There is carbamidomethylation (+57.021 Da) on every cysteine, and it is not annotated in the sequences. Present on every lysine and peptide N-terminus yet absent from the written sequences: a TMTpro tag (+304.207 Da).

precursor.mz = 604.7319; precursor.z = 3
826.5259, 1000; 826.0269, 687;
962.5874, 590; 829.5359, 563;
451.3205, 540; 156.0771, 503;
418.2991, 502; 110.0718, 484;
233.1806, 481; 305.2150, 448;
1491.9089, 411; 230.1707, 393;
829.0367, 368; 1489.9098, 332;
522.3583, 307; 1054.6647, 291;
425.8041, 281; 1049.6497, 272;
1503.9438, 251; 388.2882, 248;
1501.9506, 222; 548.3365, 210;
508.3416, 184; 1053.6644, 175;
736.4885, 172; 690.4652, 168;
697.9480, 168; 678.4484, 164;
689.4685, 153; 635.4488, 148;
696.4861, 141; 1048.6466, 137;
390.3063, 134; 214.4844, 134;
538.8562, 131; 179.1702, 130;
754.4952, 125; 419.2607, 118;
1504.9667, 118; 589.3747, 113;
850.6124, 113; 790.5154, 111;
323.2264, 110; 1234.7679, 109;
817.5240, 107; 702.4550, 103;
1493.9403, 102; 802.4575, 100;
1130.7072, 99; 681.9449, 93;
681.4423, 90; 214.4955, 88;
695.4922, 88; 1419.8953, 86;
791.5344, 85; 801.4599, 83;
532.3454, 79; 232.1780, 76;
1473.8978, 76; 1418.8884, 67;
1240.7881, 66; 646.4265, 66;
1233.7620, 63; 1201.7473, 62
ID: IKPETLAK 0.99
Calculated monoisotopic mass: 1811.1702 Da; Matched intensity: 27%; Bonds covered: 6 of 7; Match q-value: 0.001; Protein: Nardilysin (NRDC, O43847); Location: 807-814; Observed mass: 1811.174 Da; Residues whose order the peaks leave open: P3-E4
Peaks accounted for: 962.5874 = y6, 451.3205 = y1, 418.2991 = b1, 305.2150 = whole tag, 522.3583 = y2, 425.8041 = b2^2+, 736.4885 = y4, 697.9480 = y7^2+, 635.4488 = y3, 390.3063 = a1, 538.8562 = b4^2+, 589.3747 = b5^2+, 850.6124 = b2, 681.9449 = b7^2+ M+1, 681.4423 = b7^2+

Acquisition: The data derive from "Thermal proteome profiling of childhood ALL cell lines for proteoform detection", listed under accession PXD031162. Sampled organism(s): Homo sapiens. Conditions of this sample: material: cells; health: childhood B cell precursor acute lymphoblastic leukemia; extract: soluble protein after heat treatment; fraction: 55. Proteolysis: trypsin. Peptides were fragmented with HCD and the spectra were recorded on Q Exactive HF.